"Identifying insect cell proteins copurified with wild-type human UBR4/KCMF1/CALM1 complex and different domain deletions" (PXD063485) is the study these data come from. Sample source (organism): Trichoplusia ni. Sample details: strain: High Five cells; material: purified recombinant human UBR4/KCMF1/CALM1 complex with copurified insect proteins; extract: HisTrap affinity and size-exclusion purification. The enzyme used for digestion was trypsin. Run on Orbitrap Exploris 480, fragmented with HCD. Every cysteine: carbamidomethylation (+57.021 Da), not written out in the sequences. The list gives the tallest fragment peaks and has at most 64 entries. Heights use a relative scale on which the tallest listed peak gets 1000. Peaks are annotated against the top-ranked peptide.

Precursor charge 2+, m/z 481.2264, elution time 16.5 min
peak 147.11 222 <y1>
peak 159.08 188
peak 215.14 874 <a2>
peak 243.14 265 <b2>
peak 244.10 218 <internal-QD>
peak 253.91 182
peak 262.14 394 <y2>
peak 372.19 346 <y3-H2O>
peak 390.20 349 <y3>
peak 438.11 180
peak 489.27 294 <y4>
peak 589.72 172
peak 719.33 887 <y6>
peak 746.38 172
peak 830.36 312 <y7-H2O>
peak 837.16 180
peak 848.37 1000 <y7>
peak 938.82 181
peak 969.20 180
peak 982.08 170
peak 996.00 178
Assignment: IEDDVQDK, 0.99
Modified residues: none
Molecular formula: C39H64N10O18
Monoisotopic mass: 960.4400 Da
Mass error: -1.8 ppm
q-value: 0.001
Source protein: Protein MON2 homolog (LOC113498275, A0A7E5W0C2)
Protein positions: 552-559
Observed mass: 960.438 Da
Residues the ladder does not order: none